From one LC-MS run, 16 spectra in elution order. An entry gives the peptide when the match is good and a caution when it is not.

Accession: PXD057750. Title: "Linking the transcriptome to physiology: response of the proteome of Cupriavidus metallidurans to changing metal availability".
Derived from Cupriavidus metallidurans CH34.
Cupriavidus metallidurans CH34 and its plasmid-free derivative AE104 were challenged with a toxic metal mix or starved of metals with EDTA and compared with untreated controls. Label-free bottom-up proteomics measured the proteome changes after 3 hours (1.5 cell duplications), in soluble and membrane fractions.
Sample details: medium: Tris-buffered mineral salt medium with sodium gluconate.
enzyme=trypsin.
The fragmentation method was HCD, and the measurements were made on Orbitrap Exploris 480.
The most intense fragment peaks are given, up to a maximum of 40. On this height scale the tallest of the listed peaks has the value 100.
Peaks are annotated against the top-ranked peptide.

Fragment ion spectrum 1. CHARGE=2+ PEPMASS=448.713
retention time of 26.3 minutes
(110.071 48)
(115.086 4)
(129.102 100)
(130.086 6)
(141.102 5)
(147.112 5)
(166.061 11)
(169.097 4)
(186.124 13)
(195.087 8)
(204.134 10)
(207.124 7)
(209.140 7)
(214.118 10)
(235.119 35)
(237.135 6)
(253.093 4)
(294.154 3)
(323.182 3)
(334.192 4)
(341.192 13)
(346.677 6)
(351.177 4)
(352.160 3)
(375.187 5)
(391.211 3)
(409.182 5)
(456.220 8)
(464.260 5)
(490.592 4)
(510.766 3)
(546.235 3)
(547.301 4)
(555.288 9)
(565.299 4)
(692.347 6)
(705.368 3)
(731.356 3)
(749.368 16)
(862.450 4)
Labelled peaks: nothing assigned
Interpretation: no reliable match

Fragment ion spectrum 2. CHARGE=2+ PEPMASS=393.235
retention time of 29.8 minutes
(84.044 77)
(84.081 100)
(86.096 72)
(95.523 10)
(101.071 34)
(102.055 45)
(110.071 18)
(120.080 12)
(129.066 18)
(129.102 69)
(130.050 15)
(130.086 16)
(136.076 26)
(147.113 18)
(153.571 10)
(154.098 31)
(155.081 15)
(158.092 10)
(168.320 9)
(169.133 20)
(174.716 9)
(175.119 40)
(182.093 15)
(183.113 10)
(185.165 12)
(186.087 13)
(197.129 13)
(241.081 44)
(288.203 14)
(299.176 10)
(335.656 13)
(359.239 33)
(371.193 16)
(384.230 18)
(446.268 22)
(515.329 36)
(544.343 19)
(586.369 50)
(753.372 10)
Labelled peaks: nothing assigned
Interpretation: unknown

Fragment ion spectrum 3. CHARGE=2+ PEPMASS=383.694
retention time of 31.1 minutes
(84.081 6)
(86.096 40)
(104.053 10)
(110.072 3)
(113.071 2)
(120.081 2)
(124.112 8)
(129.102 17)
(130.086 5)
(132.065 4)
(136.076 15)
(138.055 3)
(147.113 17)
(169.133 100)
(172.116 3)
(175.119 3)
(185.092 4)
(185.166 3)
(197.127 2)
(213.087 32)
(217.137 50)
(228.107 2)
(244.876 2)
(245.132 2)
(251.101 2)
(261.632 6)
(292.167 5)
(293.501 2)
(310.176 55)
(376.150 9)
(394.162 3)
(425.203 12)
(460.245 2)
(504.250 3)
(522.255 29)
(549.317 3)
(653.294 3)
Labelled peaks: nothing assigned
Interpretation: none found

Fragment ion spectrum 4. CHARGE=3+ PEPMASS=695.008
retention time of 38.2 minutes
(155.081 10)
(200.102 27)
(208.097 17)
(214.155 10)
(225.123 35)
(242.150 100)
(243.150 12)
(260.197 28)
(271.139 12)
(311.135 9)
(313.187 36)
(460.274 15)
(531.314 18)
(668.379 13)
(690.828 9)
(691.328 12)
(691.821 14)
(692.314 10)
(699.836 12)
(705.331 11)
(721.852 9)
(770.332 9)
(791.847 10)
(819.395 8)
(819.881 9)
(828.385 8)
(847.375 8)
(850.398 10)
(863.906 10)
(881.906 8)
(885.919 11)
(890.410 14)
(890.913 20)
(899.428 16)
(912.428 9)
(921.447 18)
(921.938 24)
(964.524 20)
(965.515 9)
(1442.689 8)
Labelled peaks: nothing assigned
Interpretation: no reliable match

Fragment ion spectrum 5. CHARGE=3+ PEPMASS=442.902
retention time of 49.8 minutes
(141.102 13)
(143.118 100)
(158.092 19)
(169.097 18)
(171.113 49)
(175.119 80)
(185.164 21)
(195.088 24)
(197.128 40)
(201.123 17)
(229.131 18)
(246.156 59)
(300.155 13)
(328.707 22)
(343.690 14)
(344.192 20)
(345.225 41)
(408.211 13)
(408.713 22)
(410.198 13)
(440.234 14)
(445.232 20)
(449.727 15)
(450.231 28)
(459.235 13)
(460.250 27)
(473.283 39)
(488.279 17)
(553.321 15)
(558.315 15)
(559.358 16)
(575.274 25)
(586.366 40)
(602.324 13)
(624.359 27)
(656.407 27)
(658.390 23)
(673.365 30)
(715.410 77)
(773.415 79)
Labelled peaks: 175.12 (y1), 624.36 (y5), 575.27 (b5), 158.09 (y1-NH3), 553.32 (y4), 440.23 (y3), 410.20 (b4-H2O)
Interpretation: QIGEFQALQHR 75% or another sequence or form 25%

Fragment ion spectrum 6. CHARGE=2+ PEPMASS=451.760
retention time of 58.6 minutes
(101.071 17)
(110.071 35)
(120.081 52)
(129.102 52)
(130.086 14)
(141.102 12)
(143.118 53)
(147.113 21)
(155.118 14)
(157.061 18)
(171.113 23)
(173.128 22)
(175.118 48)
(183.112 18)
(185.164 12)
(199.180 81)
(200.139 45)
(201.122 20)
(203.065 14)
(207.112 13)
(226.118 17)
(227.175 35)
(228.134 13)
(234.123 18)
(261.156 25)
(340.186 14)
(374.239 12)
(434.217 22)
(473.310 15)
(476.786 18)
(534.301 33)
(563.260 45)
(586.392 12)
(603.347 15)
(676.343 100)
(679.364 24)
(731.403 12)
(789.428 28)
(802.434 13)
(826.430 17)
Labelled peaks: 676.34 (y5), 199.18 (a2), 175.12 (y1), 563.26 (y4), 227.18 (b2), 789.43 (y6), 434.22 (y3), 101.07 (Q immonium)
Interpretation: LLIEQMR 90%
Intensity explained: 35%; Cleavages seen: 5 of 6; Species: Cupriavidus metallidurans

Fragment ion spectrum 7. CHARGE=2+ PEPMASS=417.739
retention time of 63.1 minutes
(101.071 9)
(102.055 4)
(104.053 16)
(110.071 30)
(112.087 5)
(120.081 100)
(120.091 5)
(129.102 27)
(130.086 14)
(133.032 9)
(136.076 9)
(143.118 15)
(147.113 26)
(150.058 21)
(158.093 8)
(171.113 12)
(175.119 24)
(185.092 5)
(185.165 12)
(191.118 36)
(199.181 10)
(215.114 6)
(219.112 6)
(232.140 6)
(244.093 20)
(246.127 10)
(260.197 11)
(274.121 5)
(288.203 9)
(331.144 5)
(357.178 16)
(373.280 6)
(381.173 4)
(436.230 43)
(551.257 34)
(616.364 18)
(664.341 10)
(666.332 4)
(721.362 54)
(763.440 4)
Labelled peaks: 120.08 (F immonium), 191.12 (a2), 129.10 (y1-H2O), 147.11 (y1), 616.36 (y5), 357.18 (internal DQL), 130.09 (y1-NH3), 260.20 (y2), 101.07 (Q immonium), 373.28 (y3), 219.11 (b2), 763.44 (y6)
Interpretation: AFDQLLK 80% or another sequence or form 20%

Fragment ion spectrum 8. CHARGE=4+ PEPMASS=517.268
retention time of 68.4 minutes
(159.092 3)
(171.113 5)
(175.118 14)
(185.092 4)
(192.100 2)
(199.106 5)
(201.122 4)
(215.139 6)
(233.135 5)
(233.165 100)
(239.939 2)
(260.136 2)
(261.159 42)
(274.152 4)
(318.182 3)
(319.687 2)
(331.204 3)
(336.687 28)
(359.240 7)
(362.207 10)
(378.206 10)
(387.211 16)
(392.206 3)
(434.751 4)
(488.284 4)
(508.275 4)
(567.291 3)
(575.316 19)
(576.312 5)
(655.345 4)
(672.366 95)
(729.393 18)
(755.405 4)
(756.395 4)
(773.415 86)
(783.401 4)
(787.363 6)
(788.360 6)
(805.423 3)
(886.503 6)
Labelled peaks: nothing assigned
Interpretation: unassigned
Part of the spectrum fits: FITPSELAR (2+), giving 175.12 (y1), 261.16 (b2), 359.24 (y3), 362.21 (b3), 488.28 (y4), 575.32 (y5), 672.37 (y6), 773.42 (y7), 886.50 (y8)

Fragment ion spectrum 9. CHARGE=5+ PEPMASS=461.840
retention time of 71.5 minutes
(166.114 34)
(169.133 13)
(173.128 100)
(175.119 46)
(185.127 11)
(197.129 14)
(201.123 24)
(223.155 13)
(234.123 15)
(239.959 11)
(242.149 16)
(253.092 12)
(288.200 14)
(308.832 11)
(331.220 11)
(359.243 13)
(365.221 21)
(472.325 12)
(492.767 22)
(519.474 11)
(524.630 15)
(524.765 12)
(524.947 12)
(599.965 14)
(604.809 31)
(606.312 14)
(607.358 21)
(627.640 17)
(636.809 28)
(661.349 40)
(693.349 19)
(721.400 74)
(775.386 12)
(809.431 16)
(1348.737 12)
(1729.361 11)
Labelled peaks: 175.12 (y1), 661.35 (y12-CH4SO++), 166.11 (y2++), 604.81 (y11-CH4SO++), 636.81 (y11++), 492.77 (y9-CH4SO++), 365.22 (y6++), 693.35 (y12++), 242.15 (b2), 524.77 (y9++), 331.22 (y2)
Interpretation: LQAIEDHLISHGM[+15.9949]DGLLDRR 90%
Intensity explained: 36%; Cleavages seen: 7 of 19; Species: Cupriavidus metallidurans

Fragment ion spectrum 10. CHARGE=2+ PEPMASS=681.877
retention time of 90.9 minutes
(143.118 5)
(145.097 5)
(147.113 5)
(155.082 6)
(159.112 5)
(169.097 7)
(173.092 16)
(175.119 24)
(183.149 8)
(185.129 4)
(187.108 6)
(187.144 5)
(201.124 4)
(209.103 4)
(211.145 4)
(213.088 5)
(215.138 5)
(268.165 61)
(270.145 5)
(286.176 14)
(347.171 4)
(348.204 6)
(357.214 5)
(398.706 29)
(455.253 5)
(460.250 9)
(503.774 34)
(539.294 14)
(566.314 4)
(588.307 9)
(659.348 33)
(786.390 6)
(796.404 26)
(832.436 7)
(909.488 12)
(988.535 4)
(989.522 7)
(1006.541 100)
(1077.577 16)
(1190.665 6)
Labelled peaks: nothing assigned
Interpretation: unidentified

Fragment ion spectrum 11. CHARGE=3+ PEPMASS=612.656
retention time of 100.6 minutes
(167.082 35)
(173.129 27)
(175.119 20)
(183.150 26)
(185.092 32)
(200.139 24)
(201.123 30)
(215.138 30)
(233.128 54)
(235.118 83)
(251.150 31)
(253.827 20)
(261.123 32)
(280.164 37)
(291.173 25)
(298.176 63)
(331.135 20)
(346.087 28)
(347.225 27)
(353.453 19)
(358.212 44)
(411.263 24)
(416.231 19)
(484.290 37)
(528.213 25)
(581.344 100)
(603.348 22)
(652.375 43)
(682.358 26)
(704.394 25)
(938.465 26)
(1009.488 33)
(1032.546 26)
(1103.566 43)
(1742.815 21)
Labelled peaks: nothing assigned
Interpretation: unknown

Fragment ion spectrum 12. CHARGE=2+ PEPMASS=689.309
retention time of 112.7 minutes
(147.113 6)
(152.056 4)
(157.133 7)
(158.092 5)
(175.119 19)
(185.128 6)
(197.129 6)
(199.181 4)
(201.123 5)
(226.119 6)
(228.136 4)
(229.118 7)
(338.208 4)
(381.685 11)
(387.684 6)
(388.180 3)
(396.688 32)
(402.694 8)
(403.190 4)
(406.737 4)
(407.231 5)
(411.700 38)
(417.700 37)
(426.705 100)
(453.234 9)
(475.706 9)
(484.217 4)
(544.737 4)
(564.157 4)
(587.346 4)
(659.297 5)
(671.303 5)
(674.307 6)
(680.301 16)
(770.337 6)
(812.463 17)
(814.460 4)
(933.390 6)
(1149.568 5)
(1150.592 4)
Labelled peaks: nothing assigned
Interpretation: none found

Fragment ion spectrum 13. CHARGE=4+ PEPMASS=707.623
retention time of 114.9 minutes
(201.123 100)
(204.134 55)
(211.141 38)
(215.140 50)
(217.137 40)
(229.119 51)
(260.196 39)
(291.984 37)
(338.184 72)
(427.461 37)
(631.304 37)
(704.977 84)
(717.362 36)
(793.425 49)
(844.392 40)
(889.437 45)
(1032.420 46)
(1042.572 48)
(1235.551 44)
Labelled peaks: nothing assigned
Interpretation: unassigned

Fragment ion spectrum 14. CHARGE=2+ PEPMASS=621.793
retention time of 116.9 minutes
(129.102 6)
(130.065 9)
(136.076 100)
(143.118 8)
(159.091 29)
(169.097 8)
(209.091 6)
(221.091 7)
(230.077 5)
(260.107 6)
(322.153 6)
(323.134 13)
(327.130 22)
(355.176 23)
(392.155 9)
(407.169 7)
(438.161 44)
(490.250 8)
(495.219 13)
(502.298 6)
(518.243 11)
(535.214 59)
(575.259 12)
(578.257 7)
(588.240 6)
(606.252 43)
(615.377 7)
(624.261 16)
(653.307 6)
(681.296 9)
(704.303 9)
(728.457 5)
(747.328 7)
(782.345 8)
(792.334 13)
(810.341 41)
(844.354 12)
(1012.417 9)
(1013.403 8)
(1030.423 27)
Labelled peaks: 606.25 (b5-H2O), 624.26 (b5), 495.22 (b4)
Interpretation: HELDEMLAER 30% or another sequence or form 70%

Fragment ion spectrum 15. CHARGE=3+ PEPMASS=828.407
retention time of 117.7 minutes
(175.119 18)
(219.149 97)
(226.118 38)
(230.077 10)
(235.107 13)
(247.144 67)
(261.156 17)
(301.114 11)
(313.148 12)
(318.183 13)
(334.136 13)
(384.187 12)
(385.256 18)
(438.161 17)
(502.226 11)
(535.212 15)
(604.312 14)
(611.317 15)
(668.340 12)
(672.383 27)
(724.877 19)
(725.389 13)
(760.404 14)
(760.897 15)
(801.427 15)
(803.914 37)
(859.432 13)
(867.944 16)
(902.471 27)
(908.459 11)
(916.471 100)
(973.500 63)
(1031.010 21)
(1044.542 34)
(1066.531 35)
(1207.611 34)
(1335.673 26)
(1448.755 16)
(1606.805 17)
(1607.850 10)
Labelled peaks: nothing assigned
Interpretation: no reliable match

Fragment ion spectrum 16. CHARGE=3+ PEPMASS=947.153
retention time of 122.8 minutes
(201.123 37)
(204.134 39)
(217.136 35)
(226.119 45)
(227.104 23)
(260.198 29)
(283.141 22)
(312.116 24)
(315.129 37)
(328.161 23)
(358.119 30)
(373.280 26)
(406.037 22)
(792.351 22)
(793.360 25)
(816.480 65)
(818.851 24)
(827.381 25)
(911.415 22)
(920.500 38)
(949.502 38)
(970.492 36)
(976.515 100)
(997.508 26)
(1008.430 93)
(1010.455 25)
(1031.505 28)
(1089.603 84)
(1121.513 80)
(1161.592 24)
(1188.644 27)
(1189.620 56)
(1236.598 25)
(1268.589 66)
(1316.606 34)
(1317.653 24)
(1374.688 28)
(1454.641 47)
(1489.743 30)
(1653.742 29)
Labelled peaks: nothing assigned
Interpretation: no confident match